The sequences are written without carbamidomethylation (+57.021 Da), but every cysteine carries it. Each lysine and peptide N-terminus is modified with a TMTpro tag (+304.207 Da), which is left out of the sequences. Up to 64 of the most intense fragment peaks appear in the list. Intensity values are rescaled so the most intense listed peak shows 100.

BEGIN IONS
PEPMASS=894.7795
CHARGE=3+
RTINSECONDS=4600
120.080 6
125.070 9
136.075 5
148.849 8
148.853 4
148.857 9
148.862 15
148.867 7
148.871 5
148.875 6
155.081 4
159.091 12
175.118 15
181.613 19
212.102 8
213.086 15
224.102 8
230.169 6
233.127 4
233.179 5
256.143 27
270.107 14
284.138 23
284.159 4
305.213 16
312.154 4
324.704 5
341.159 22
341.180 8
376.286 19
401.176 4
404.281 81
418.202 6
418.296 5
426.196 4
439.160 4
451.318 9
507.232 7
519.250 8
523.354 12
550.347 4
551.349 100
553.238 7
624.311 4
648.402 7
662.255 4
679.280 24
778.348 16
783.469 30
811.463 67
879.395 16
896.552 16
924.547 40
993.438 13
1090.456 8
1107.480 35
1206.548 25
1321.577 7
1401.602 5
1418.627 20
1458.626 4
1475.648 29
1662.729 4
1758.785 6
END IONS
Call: VFPYIPWGPDVNNTVCTNER 0.99
Elemental formula: C115[13C]7H181N29[15N]2O35S | Theoretical neutral mass: 2681.3233 Da | Mass error: -2.5 ppm | Share of listed intensity explained: 82% | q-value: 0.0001 | Protein's organism: Homo sapiens | Observed mass: 2681.317 Da
Ion assignments:
551.35  b2
404.28  b1
811.46  b4
924.55  b5
1107.48  y9
783.47  a4
1475.65  y13
256.14  int PW-CO
1206.55  y10
679.28  y5
284.14  int PW
341.16  int PWG
1418.63  y12
376.29  a1
778.35  y6
896.55  a5
879.40  y7
305.21  intact tag
175.12  y1
213.09  int PD
270.11  int GPD
993.44  y8
159.09  imm W
523.35  a2
1090.46  y9-NH3
519.25  y4
553.24  int PWGPD
1321.58  y11
648.40  b3
418.20  y3
120.08  imm F
1758.79  y15
1401.60  y12-NH3
136.08  imm Y
662.26  y5-NH3
312.15  int PDV
426.20  int PDVN
1458.63  y13-NH3
401.18  y3-NH3
155.08  int GP

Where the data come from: The sample was prepared from Homo sapiens. Recorded for this sample: material: Merkel cell carcinoma cells. Digestion was done with trypsin. The spectra come from Orbitrap Eclipse, and fragmentation was by HCD.